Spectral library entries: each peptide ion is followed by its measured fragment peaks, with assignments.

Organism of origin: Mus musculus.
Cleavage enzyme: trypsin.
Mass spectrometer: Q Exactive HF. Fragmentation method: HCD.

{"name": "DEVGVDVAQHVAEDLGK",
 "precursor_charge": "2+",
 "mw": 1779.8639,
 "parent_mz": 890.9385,
 "msms": [[1437.722,113,"y14"],[1281.643,243,"y12"],[1167.627,59],[1166.608,100,"y11"],[1149.560,56,"b11"],[1121.533,59],[1067.547,264,"y10"],[1050.484,64,"b10"],[996.510,68,"y9"],[979.491,102,"y9-NH3"],[965.436,53],[868.454,245,"y8"],[850.418,74],[806.413,57],[768.909,116,"y15++"],[731.394,149,"y7"],[719.371,157,"y14++"],[650.324,60],[641.328,90,"y12++"],[632.326,263,"y6"],[615.263,86,"b6"],[561.288,85,"y5"],[552.239,61],[513.303,62],[500.233,70,"b5"],[495.295,55],[472.243,60,"a5"],[436.230,58,"int(VAQH)"],[432.246,148,"y4"],[427.239,54],[426.235,50],[401.167,449,"b4"],[398.192,54],[383.155,55,"b4-H2O"],[371.193,217,"int(VGVD)"],[344.146,214,"b3"],[343.198,75],[339.203,55],[326.134,52,"b3-H2O"],[325.187,59],[317.219,286,"y3"],[314.134,140],[284.197,115],[272.124,142,"int(GVD)"],[258.144,96],[245.077,1000,"b2"],[230.113,95],[226.119,51],[217.082,358,"a2"],[204.134,428,"y2"],[201.124,71],[187.108,67,"y2-NH3"],[186.123,88,"y2-H2O"],[181.061,63],[175.119,59],[171.113,61,"int(VA)"],[169.097,88],[157.097,63,"int(VG)"],[147.113,183,"y1"],[141.102,55],[136.076,104],[130.087,138,"y1-NH3"],[129.102,373,"y1-H2O"],[120.081,182]]}
ID confidence: 0.99

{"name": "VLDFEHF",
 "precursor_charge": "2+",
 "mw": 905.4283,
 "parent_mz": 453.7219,
 "msms": [[807.365,81,"y6"],[694.284,163,"y5"],[647.353,328],[645.351,34],[642.292,35],[614.293,49],[579.258,79,"y4"],[550.296,161],[547.214,41],[529.206,131,"int(DFEH)"],[527.270,31],[501.211,98],[458.259,38],[437.215,223],[432.188,70,"y3"],[414.176,127,"y3-H2O"],[408.703,39],[396.166,32],[375.234,30],[324.179,155],[303.145,627,"y2"],[288.203,71],[288.138,67],[285.134,135,"y2-H2O"],[267.109,125],[263.103,60],[261.160,46],[249.100,103],[244.128,31],[240.134,61],[235.107,172],[233.165,307],[229.119,30],[221.104,75],[213.159,103,"b2"],[211.143,94],[207.112,32],[205.097,166],[203.121,33],[201.123,68],[188.071,407],[187.144,28],[187.108,108],[187.087,33],[185.165,596,"a2"],[183.149,196],[183.113,34],[175.119,245],[175.087,43],[170.060,52],[169.097,56],[166.086,59,"y1"],[159.092,135],[158.092,47],[156.077,84],[146.060,86],[143.118,48],[138.066,29],[136.076,114],[132.081,38],[130.065,52],[129.103,94],[127.087,42],[120.081,1000,"immonium F"]]}
ID confidence: 0.99

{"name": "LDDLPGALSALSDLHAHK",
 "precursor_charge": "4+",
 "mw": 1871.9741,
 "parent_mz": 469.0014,
 "msms": [[920.488,125,"y8"],[807.410,405,"y7"],[720.379,108,"y6"],[682.338,128,"b7"],[637.330,68],[605.348,129,"y5"],[569.259,79],[551.246,130],[539.787,174,"y10++"],[524.248,142],[523.248,110],[496.270,134,"y9++"],[492.266,130,"y4"],[460.751,242,"y8++"],[457.230,130,"b4"],[454.230,281],[451.745,67,"y8-H2O++"],[438.162,61],[429.234,96,"a4"],[408.223,112],[404.209,186,"y7++"],[398.204,238],[395.203,72,"y7-H2O++"],[383.193,76,"int(DLPG)"],[355.207,125,"y3"],[344.145,399,"b3"],[339.203,113,"int(LPGA)"],[327.166,1000],[311.207,89],[303.116,64],[298.139,64],[295.140,62],[285.105,62],[284.171,172,"y2"],[275.122,164],[274.118,120],[272.160,82,"int(ALS)"],[270.144,289],[266.162,114,"y2-H2O"],[257.186,534],[254.149,121,"int(ALS-H2O)"],[242.150,276,"int(GAL)"],[229.118,108,"b2"],[226.119,220,"int(PGA)"],[209.103,129],[201.123,316,"a2"],[199.180,68],[185.128,102],[183.149,62],[183.113,169],[173.128,106],[166.086,86],[159.091,81],[159.076,163],[157.133,243],[156.077,131],[155.081,119],[147.113,158,"y1"],[136.076,211],[131.081,298],[130.086,101,"y1-NH3"],[130.065,74],[129.102,389,"y1-H2O"],[120.081,645]]}
ID confidence: 0.99

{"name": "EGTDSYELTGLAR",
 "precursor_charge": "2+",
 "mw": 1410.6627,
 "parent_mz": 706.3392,
 "msms": [[1124.563,206,"y10"],[1009.538,426,"y9"],[1001.472,200],[922.499,591,"y8"],[901.513,321],[888.384,657],[850.408,196],[811.307,275],[802.442,640],[759.435,960,"y7"],[689.359,585],[649.842,200],[630.394,784,"y6"],[617.367,392],[589.373,389],[517.309,690,"y5"],[475.227,250],[472.167,276,"b5-H2O"],[470.297,461],[454.156,391],[442.303,354],[416.262,513,"y4"],[398.167,248],[376.188,205],[357.213,432],[345.226,268],[343.163,246],[339.204,222],[299.173,206],[293.113,547],[270.108,422,"b3-H2O"],[263.139,626],[247.108,214],[246.157,244,"y2"],[237.123,354],[233.165,249],[231.148,220],[231.097,307],[230.113,298],[229.116,209],[217.082,207],[215.103,193],[213.087,630],[212.103,303],[211.145,221],[203.102,229],[201.124,314],[197.128,187],[187.108,308],[185.092,347],[183.149,289],[182.081,316],[175.119,745,"y1"],[171.113,186],[169.133,433],[169.061,252,"b2-H2O"],[159.092,206],[159.077,201,"a2"],[158.093,325,"y1-NH3"],[143.118,226],[136.076,837,"immonium Y"],[130.087,196],[129.102,1000],[120.081,795]]}
ID confidence: 0.99

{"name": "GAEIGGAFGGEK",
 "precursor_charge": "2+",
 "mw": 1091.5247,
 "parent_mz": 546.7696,
 "msms": [[893.426,75],[891.398,91],[835.433,261,"y9"],[760.356,105,"b9"],[743.334,67],[722.347,1000,"y8"],[665.325,177,"y7"],[632.297,94],[608.305,113,"y6"],[537.269,203,"y5"],[517.273,92],[396.262,74],[390.199,366,"y4"],[373.189,64],[359.174,82],[345.157,72],[341.217,129],[339.168,73],[333.179,121,"y3"],[315.131,60],[313.221,101],[290.146,124],[270.181,188],[258.146,61,"y2-H2O"],[258.109,501,"b3"],[246.092,101],[245.077,89],[244.166,84],[244.093,66,"int(GGE)"],[243.134,80,"int(EI)"],[233.128,72],[230.114,73,"a3"],[228.134,143,"int(IGG)"],[225.159,69],[225.123,64,"int(EI-H2O)"],[217.082,104],[215.139,252,"int(EI-CO)"],[207.080,92],[205.100,78],[203.085,103],[201.124,179],[199.181,67],[197.129,275],[186.088,64,"int(GGA)"],[183.113,104],[175.119,348],[175.089,93],[173.129,233],[173.092,65],[171.149,109],[171.113,123,"int(IG)"],[158.093,61],[157.097,87],[155.082,64],[147.113,155,"y1"],[141.066,62],[136.076,191],[130.086,84,"y1-NH3"],[130.050,63],[129.102,299,"y1-H2O"],[129.066,706,"b2"],[128.107,118],[127.087,85],[120.081,282,"immonium F"]]}
ID confidence: 0.99

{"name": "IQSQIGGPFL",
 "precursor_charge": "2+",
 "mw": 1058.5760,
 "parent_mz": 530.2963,
 "msms": [[775.407,45],[711.407,54],[684.366,77,"b7"],[457.240,59,"b4"],[447.716,70],[410.237,53],[376.225,96,"y3"],[366.170,74],[344.158,48,"int(QSQ)"],[331.176,126],[329.182,78,"b3"],[311.171,89,"b3-H2O"],[288.203,47],[284.193,45],[283.140,71],[279.170,68,"y2"],[254.150,89],[245.129,90],[245.076,49],[242.150,193,"b2"],[237.123,75],[235.075,54],[229.116,48],[227.175,56],[225.122,74,"b2-NH3"],[217.134,194],[217.082,55],[216.098,78],[215.139,98],[213.160,49],[213.087,45],[212.103,108,"int(GGP)"],[211.145,55],[201.124,119],[199.181,68],[197.128,110],[187.144,79],[187.108,58],[185.165,104],[183.149,67],[183.113,46],[175.119,155],[173.129,121],[171.113,225],[169.133,57],[166.087,78],[159.092,73],[157.134,50],[156.076,79],[155.082,144],[147.113,71],[147.076,92],[143.118,209],[141.102,96],[138.055,68],[136.076,340],[133.061,99],[132.102,120,"y1"],[130.086,63],[130.050,80],[129.103,173],[129.066,48],[127.087,68],[120.081,1000,"immonium F"]]}
ID confidence: 0.99